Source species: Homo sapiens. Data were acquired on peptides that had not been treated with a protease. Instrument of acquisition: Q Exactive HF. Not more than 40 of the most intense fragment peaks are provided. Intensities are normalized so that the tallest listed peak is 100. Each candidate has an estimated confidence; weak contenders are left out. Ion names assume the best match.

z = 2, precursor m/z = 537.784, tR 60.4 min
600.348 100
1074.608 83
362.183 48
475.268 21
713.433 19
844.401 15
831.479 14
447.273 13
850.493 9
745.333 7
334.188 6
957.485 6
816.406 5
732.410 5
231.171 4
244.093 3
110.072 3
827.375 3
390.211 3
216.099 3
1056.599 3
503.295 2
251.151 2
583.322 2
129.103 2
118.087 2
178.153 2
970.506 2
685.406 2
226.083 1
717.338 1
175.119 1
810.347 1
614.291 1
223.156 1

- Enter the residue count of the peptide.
  Residues: 9.

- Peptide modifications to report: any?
  Nope.

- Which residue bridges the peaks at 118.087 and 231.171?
  Spacing 113.084 -> leucine or isoleucine (L/I), residue mass 113.084.

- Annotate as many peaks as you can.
  y1 118.087, y2 231.171, y6 732.410, y7 831.479, b2 244.093, b5 614.291, b6 745.333, b7 844.401, b8 957.485, b2-18 226.083, b7-17 827.375, a2 216.099, a6 717.338, a7 816.406

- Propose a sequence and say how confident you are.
  NEVDRMVLV
Conf.: secure, 99%

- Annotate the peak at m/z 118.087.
  m/z 118.087, ion y1, the last residue (V), charge 1+.